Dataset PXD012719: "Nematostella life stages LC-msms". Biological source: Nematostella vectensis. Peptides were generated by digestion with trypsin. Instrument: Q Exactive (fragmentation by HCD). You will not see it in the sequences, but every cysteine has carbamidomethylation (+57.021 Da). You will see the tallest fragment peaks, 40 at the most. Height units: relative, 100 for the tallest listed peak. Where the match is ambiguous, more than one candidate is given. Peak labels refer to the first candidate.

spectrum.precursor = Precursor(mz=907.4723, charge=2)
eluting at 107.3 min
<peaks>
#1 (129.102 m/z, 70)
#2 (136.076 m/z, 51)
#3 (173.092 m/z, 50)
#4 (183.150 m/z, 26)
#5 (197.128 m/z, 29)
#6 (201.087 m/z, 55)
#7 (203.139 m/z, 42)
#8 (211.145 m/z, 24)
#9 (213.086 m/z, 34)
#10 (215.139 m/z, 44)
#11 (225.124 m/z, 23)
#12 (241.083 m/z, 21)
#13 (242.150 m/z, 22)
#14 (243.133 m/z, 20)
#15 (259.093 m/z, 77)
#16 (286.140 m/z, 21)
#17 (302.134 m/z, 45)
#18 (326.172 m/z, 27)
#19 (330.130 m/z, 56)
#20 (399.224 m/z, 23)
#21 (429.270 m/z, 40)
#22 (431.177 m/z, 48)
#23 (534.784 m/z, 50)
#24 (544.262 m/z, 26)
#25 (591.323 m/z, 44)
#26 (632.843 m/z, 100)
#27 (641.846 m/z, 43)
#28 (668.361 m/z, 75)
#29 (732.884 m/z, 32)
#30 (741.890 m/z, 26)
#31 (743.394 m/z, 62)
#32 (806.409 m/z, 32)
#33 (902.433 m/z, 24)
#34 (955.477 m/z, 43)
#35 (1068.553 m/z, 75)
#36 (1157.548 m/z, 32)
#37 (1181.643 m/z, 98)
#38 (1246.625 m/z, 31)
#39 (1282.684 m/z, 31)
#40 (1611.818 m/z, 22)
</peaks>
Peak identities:
173.09	internal TA
197.13	internal LT-18
201.09	internal AE
203.14	y2
213.09	internal DP
215.14	internal LT
225.12	internal EI-18
241.08	internal EE-18
243.13	internal EI
259.09	internal EE
286.14	internal GID
302.13	internal TAE
326.17	internal PDL
330.13	internal AEE
399.22	b4
431.18	internal TAEE
534.78	b10^2
591.32	b11^2
632.84	b12-18^2
641.85	b12^2
668.36	b13-18^2
732.88	b14-18^2
741.89	b14^2
743.39	b7
806.41	b15^2
955.48	b9
1068.55	b10
1181.64	b11
1282.68	b12
1611.82	b15
Possible identities:
1. LGIDKTDPDLLTAEEIA (99%)
Mods: none
Elemental formula: C79H132N18O30
Monoisotopic mass: 1812.9357 Da
Precursor mass error: -3.1 ppm
Explained intensity: 80%
Backbone bonds with an ion: 8 of 16
From protein: C-1-tetrahydrofolate synthase, cytoplasmic (NEMVEDRAFT_v1g158170, A7RG51)
Observed mass: 1812.930 Da
Cleavage: one end was not made by the enzyme
Order not shown by the fragments: L1-D4, K5-D7, P8-D9, A13-E14, I16-A17